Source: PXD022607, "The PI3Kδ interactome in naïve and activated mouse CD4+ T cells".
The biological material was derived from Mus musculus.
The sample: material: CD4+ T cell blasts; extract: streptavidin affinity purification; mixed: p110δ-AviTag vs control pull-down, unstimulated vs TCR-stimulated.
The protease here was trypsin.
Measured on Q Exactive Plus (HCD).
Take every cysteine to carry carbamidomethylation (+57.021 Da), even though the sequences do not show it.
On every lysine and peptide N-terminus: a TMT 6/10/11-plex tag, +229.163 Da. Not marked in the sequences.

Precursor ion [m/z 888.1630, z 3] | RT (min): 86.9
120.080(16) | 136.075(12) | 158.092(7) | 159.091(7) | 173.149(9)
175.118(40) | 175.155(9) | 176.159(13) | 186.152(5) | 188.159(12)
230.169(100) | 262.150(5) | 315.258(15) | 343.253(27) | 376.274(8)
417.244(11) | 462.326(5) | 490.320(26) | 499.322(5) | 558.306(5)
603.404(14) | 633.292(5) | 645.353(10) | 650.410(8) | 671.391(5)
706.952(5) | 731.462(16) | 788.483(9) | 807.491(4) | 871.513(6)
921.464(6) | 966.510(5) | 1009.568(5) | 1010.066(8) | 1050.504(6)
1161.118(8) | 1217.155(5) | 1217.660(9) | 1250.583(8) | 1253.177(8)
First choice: none found
Neutral mass: 2661.467 Da